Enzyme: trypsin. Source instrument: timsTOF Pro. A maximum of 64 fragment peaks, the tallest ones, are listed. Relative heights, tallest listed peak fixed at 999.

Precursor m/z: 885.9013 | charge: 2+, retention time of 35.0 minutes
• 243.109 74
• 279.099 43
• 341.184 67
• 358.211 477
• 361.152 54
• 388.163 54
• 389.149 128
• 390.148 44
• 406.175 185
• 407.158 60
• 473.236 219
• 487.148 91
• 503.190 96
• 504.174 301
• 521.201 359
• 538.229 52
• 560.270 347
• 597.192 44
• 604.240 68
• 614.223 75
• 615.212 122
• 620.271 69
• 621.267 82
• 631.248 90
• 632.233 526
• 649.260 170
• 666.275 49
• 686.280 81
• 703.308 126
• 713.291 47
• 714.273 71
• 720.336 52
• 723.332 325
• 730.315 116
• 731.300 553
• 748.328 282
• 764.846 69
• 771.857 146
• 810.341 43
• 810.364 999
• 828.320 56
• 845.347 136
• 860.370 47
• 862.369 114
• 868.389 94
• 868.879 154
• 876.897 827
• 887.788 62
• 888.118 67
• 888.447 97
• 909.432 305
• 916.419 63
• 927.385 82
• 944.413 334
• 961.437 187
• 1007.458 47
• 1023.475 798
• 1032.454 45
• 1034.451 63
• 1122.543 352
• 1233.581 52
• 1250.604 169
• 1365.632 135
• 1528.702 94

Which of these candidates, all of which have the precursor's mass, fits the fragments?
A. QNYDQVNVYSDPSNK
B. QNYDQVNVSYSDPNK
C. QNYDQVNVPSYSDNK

B. For the b and y ions, the match counts are 16 for A, 19 for B and 15 for C.

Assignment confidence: 99%
Identified fragments: y7 810.364, precursor-H2O^2 876.897, y9 1023.475, b6-NH3 731.300, b5-NH3 632.233, y3 358.211, b4 521.201, y10 1122.543, y5 560.270, b8-NH3 944.413, y6 723.332, y8 909.432, b4-NH3 504.174, b6 748.328, y4 473.236, b8 961.437, b3 406.175, b5 649.260, y11 1250.604, b7-NH3 845.347, y12 1365.632, b3-NH3 389.149, b6-H2O 730.315, b7 862.369, b4-H2O 503.190, y13 1528.702, b5-H2O 631.248, a5 621.267, b2 243.109, y13^2 764.846, y3-NH3 341.184, int. YDQ 407.158, b3-H2O 388.163, y11-NH3 1233.581, a6 720.336, int. YD 279.099